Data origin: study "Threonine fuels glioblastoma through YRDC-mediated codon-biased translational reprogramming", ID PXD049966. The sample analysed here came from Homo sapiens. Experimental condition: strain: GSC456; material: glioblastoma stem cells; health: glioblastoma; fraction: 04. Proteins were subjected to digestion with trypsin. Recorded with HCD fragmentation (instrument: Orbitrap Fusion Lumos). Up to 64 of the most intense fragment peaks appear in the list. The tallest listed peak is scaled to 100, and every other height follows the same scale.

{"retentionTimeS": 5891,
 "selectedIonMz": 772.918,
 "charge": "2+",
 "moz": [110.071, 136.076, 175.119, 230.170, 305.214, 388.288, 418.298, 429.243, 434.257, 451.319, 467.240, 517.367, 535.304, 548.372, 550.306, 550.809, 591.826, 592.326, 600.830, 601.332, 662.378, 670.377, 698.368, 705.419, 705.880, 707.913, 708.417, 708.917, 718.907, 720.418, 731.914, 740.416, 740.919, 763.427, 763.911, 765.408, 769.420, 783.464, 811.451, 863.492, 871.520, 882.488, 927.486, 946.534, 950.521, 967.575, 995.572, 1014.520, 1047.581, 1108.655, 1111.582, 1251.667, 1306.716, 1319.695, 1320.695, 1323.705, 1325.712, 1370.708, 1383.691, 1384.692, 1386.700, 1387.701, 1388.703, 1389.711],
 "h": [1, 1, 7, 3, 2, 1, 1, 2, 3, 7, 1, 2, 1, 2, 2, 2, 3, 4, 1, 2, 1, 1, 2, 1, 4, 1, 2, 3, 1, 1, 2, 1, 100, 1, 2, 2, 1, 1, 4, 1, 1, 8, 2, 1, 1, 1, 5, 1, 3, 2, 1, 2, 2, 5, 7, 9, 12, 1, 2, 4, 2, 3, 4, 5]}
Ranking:
#1 (tmtpro)-ETYLAILM(ox)DR - probable, 90%
Modified residues: a TMTpro tag on the N-terminus and oxidation on M8 | Molecular formula: C62[13C]7H114N14[15N]2O21S | Share of listed intensity explained: 55% | Bonds covered: 8 of 9 | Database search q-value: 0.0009 | Species: Homo sapiens
Assigned peaks: 175.119 is y(1) +R, 1111.582 is y(9), 434.257 is b(1) +(tmtpro)-E, 535.304 is b(2) +T, 698.368 is b(3) +Y, 811.451 is b(4) +L, 882.488 is b(5) +A, 995.572 is b(6) +I, 1108.655 is b(7) +L, 1370.708 is b(9) +M(ox)D, 946.534 is y(8)-CH4SO, 1047.581 is y(9)-CH4SO, 1306.716 is b(9)-CH4SO, 670.377 is a(3), 967.575 is a(6), 740.919 is prec-CH4SO++, 763.911 is prec-H2O++, 136.076 is Y immonium, 305.214 is tag ion